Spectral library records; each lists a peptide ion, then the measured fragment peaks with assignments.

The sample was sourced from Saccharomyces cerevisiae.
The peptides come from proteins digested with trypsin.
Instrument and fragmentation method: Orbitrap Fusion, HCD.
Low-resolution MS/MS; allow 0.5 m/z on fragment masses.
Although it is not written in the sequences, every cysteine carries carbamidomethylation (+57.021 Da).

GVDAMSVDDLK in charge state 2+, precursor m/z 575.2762
233.1 = 100
890.4 = 93 b9+
287.0 = 83
289.0 = 77
129.0 = 73 a2+
120.0 = 58
891.4 = 40 b9+ 13C
135.0 = 39
676.3 = 32 y6+
157.0 = 31 b2+
633.3 = 29
457.2 = 28
272.1 = 28 b3+
178.0 = 27
136.1 = 25
288.0 = 25
775.3 = 25 b8+
704.3 = 24
807.4 = 24 y7+
994.4 = 23
143.1 = 21
185.0 = 21
993.4 = 20 y9+
150.9 = 20
677.3 = 19
261.1 = 18
289.9 = 18
229.1 = 18
137.0 = 18
376.1 = 18
187.1 = 18
481.5 = 17
534.2 = 17
260.2 = 17 y2+
234.1 = 15
357.2 = 14 y3-H2O+
405.2 = 14
130.1 = 14
183.0 = 14
282.1 = 13
566.9 = 13
159.0 = 13
808.4 = 12 y7+ 13C
201.1 = 12
210.0 = 12
299.2 = 12
251.1 = 12
173.1 = 11
171.0 = 11
343.1 = 11 b4+
458.2 = 11
878.4 = 10 y8+
786.4 = 10
752.4 = 10
300.0 = 10
685.3 = 10
215.1 = 9
995.5 = 9
447.1 = 9
572.2 = 9
473.5 = 9
133.0 = 9
639.4 = 9
705.4 = 9
Confidence: 0.99

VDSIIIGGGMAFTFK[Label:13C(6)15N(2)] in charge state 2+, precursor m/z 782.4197
675.3 = 100 y13++
263.1 = 47
923.4 = 39 y9+
676.2 = 33
284.1 = 31 b3-H2O+ or y2-H2O+
120.0 = 28 imm(F)
1037.4 = 28
1036.4 = 27 y10+
302.1 = 25 b3+ or y2+
413.1 = 24
924.4 = 23 y9+ 13C
397.2 = 19 b4-H2O+
356.1 = 18
227.1 = 16
136.0 = 15
528.3 = 14 b5+
320.1 = 14
369.1 = 13
173.1 = 13
415.2 = 13 b4+
550.3 = 12 y4+
285.2 = 12
215.0 = 12 b2+
228.1 = 12
925.5 = 12
185.2 = 12
429.1 = 12
199.1 = 11
890.4 = 11
510.2 = 11 b5-H2O+
316.1 = 11
155.0 = 11 y1+
403.1 = 10 y3+
1150.5 = 10
298.1 = 10
621.1 = 10
398.1 = 10
1149.6 = 9 y11+
201.1 = 9
532.2 = 9
449.1 = 9
622.1 = 9
514.3 = 9
657.2 = 9
661.2 = 8
1035.6 = 8
270.0 = 8
388.2 = 8
416.1 = 8
385.2 = 8 y3-H2O+
217.1 = 8
401.0 = 8
791.3 = 8 y7-H2O+
866.5 = 8 y8+
231.0 = 8
159.1 = 8
709.3 = 8
419.1 = 8
430.1 = 7
1034.5 = 7
387.1 = 7 a4+
431.1 = 7
249.1 = 7
936.2 = 7
Confidence: 0.99

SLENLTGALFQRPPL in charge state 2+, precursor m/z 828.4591
1099.5 = 100 y10+
998.5 = 84 y9+
999.6 = 70
757.4 = 67 y6+
326.2 = 65 y3+
201.0 = 62 b2+
849.4 = 59
702.4 = 59
173.1 = 56 a2+
1100.6 = 56 y10+ 13C
589.3 = 52
482.3 = 52 y4+
120.0 = 44 imm(F)
870.5 = 44 y7+
332.1 = 39
185.1 = 35
460.2 = 35
920.5 = 32
136.1 = 30
610.4 = 30 y5+
850.3 = 30
758.4 = 29 y6+ 13C
557.2 = 28 b5+
871.6 = 26 y7+ 13C
444.1 = 26 b4+
233.2 = 26
384.1 = 24
942.5 = 23
703.4 = 23
229.1 = 23 y2+
215.1 = 22
497.2 = 22
941.5 = 21 y8+
921.4 = 21
137.1 = 20
540.2 = 20 b5-NH3+
1049.5 = 19
590.4 = 19
402.2 = 19
1085.5 = 19
543.1 = 18
159.0 = 18
330.1 = 18 b3+
244.1 = 18
187.2 = 17
529.3 = 16 a5+
1001.4 = 16
243.1 = 16
1084.5 = 16
483.3 = 15 y4+ 13C
823.4 = 15
643.3 = 15
981.5 = 15 y9-NH3+
316.1 = 14
399.2 = 14
465.4 = 14
553.2 = 14
673.4 = 14
203.1 = 14
245.1 = 14
315.2 = 14
200.1 = 14
539.2 = 14 b5-H2O+
585.2 = 14
Confidence: 0.99